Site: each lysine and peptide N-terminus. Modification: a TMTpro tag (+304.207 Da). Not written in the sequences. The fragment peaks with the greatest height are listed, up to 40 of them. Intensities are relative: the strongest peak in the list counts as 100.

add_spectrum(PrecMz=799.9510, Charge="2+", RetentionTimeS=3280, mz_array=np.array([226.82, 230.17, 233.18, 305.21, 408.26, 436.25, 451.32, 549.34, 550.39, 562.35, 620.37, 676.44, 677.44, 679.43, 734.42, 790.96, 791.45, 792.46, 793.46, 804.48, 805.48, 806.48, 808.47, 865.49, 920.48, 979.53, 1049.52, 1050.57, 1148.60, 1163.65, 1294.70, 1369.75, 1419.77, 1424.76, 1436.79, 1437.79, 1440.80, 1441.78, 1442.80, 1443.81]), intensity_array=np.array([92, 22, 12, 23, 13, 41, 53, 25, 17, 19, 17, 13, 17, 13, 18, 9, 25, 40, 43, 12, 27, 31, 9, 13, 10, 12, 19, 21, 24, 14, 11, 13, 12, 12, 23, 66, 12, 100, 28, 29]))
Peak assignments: y1 +K = 451.32 | y2 +V = 550.39 | y3 +E = 679.43 | y4 +E = 808.47 | y5 +G = 865.49 | y6 +N = 979.53 | y7 +A = 1050.57 | y8 +I = 1163.65 | b1 +M = 436.25 | b2 +I = 549.34 | b3 +A = 620.37 | b4 +N = 734.42 | b6 +GE = 920.48 | b7 +E = 1049.52 | b8 +V = 1148.60 | a1 = 408.26 | cleaved tag = 305.21
Leading candidate: MIANGEEVK
Conf.: high
PTMs: only the fixed ones
Molecular formula: C57[13C]14H121N13[15N]4O21S
Theoretical neutral mass: 1597.8995 Da
Mass error: -7.5 ppm
Cleavage: one end was not made by the enzyme
Residues the ladder does not order: none

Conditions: Proteins were proteolysed with trypsin. Run on Orbitrap Fusion Lumos.